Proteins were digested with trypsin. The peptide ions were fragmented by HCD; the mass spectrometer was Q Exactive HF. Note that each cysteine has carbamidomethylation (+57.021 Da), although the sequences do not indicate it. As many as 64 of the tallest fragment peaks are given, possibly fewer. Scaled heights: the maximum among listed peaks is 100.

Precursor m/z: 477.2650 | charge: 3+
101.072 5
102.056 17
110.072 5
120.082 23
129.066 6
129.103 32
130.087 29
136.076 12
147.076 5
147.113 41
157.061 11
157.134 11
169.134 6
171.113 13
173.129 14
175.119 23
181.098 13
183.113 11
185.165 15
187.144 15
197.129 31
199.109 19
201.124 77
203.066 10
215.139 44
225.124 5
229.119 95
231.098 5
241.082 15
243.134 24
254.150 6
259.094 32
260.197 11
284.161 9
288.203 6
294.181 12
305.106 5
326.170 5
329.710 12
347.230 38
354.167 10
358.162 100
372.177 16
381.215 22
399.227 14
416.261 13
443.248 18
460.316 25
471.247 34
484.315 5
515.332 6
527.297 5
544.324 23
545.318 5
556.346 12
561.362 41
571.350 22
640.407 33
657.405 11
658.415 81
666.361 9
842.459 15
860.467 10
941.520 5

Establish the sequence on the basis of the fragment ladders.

Precursor m/z = 477.2650, charge = 3+, neutral mass = 1428.773 Da.

y series, C-terminal residue first, counted from water plus a proton (19.018):
y1 147.113: +128.095 = K
y2 260.197: +113.084 = L/I
y3 347.230: +87.033 = S
y4 460.316: +113.086 = L/I
y5 561.362: +101.046 = T
y6 658.415: +97.053 = P
y8 860.467: +202.052 = a gap that could be D + S
Beyond the last y ion, up to the whole peptide (MH+): 569.31 = an unassigned stretch

The b ions, taken from the N-terminus, build up from a proton (1.007):
b2 229.119: +228.112 = a gap that could be D + L/I, or E + V, or M + P
b3 358.162: +129.043 = E
b4 471.247: +113.085 = L/I

Across the two ladders, b 471.247 to the complement of y 860.467: 99.07 = V

Sequence with mass gaps: [228.112]ELV[202.052]PTLSLK. Any L could be I.

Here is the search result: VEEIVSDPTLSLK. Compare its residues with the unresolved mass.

Gap 228.112 -> VE (228.111)
Gap 202.052 -> SD (202.059)
Total: 1428.771 Da calculated, 1428.773 Da from the precursor.

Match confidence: firm
Fragment annotation: {"y1": 147.113, "y2": 260.197, "y3": 347.230, "y4": 460.316, "y5": 561.362, "y6": 658.415, "y6++": 329.710, "y8": 860.467, "b2": 229.119, "b3": 358.162, "b4": 471.247, "y1-H2O": 129.103, "y1-NH3": 130.087, "y6-H2O": 640.407, "y8-H2O": 842.459, "a2": 201.124, "a4": 443.248, "internal PT-CO": 171.113, "internal PT-H2O": 181.098, "internal TL-CO": 187.144, "internal TL-H2O": 197.129, "internal PT": 199.109, "internal SD": 203.066, "internal TL": 215.139, "internal EI-H2O": 225.124, "internal EE-CO": 231.098, "internal EE-H2O": 241.082, "internal EI": 243.134, "internal EE": 259.094, "internal EEI-H2O": 354.167, "internal EEI": 372.177, "internal PTLS": 399.227, "immonium E": 102.056}